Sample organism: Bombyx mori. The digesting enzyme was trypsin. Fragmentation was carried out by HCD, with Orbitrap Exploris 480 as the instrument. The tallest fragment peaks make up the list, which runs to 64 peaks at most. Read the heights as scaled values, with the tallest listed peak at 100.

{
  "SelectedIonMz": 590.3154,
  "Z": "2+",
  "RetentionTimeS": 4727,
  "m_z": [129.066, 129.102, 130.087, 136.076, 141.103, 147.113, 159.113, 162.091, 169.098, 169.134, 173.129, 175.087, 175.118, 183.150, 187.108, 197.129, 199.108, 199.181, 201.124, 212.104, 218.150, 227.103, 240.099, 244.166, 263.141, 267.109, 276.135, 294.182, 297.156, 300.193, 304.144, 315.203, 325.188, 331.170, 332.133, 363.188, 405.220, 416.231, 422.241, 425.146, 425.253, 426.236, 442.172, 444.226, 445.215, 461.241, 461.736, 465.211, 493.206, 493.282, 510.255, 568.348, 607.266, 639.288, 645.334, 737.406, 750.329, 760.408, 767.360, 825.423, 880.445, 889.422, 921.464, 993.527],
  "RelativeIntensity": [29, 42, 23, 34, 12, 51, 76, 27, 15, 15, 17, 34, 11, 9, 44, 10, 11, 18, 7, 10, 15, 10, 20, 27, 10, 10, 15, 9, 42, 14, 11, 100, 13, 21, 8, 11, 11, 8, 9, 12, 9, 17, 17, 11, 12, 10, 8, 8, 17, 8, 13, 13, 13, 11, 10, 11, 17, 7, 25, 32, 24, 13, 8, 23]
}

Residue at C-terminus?
Residue: lysine (K).

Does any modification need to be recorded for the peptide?
The answer is no.

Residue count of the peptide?
Residue count: 10.

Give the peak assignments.
129.10 is y1-H2O; 130.09 is y1-NH3; 147.11 is y1; 159.11 is a2; 169.10 is b2-H2O; 187.11 is b2; 300.19 is b3; 363.19 is y3; 510.26 is y4; 750.33 is y6-NH3; 767.36 is y6; 880.45 is y7; 993.53 is y8

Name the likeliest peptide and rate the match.
SVLIQEFTDK, firm, 99%

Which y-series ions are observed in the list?
y1, y3, y4, y6, y7 and y8.

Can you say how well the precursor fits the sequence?
Using the theoretical m/z of 590.3164, one obtains an error of -1.7 ppm.

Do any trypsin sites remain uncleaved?
None were missed.

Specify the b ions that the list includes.
b2 and b3.